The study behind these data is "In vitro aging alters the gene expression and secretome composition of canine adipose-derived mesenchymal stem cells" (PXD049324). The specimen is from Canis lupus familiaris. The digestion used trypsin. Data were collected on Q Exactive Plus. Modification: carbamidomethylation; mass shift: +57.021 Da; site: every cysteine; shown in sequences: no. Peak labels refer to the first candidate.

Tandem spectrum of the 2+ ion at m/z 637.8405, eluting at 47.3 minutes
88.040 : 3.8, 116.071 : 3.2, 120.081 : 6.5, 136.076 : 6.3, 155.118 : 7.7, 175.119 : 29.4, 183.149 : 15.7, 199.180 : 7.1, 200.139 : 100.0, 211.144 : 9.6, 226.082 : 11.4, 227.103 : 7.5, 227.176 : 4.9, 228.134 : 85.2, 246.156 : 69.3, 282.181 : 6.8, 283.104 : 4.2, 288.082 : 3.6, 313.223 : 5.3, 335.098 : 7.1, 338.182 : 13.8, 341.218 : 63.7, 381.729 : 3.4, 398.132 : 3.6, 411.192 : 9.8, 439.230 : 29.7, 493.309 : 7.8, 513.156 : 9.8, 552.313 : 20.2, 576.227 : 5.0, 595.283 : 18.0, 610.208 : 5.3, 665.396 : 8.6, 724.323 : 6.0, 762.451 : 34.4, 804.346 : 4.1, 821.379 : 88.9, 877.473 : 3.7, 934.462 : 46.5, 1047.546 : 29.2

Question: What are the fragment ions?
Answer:
200.139 → a2+
821.379 → y7+
228.134 → b2+
246.156 → y2+
341.218 → b3+
934.462 → y8+
175.119 → y1+
1047.546 → y9+
595.283 → y5+
183.149 → int LP-CO
411.192 → y7++
211.144 → int LP
227.103 → int PE
199.180 → int LI-CO
120.081 → immonium F
724.323 → y6+
313.223 → a3+
576.227 → int PESFD
227.176 → int LI
804.346 → y7-NH3+
88.040 → immonium D

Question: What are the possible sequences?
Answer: NLILPESFDAR
Conf.: 99%

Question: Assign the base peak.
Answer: For m/z 200.139, the assignment is a2+: the first 2 residues (NL), charge 1+, minus CO.

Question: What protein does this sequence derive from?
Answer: Cathepsin B (A0A8C0TG06), residues 77 to 87; it is shared, with other genes numbering 4.

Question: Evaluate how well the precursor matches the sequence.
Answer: A theoretical m/z of 637.8406 puts the error at -0.2 ppm.

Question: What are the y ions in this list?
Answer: y1, y2, y5, y6, y7, y8 and y9.